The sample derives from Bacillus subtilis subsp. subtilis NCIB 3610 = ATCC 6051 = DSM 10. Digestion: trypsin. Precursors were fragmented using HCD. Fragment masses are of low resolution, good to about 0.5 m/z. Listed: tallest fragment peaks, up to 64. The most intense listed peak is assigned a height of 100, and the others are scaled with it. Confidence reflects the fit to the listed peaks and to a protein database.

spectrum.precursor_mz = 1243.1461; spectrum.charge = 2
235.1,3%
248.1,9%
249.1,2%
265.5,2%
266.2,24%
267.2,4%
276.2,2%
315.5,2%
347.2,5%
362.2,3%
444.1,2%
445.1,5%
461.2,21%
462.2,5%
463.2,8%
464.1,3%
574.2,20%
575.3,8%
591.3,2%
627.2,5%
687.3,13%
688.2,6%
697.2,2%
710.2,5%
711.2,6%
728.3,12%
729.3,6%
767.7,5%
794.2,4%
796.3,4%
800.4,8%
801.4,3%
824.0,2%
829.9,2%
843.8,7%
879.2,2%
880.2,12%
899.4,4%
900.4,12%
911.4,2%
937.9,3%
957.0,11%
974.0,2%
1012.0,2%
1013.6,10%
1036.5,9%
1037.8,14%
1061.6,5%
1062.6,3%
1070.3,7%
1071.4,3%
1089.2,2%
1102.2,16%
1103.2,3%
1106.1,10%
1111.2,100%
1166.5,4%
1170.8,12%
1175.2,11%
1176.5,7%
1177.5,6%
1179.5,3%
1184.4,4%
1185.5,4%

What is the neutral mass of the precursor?
2484.278 Da, which is the difference m/z − 1.00728 multiplied by 2.

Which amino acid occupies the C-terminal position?
K, that is, lysine.

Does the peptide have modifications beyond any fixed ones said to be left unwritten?
No modification to report.

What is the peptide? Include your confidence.
HKPTYTPHVDTGDHVIIINAEK
Probability correct: 99%
Other contenders: nothing close

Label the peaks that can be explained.
276.2 y2; 347.2 y3; 461.2 y4; 574.2 y5; 687.3 y6; 800.4 y7; 899.4 y8; 1036.5 y9; 266.2 b2; 627.2 b5; 728.3 b6; 1061.6 b9; 1176.5 b10; 900.4 b16++; 444.1 y4-NH3; 248.1 b2-H2O; 710.2 b6-H2O; 711.2 b6-NH3; 462.2 y4 13C; 575.3 y5 13C; 688.2 y6 13C; 729.3 b6 13C; 801.4 y7 13C; 1062.6 b9 13C; 1177.5 b10 13C

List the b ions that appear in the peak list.
b2, b5, b6, b9, b10 and b16.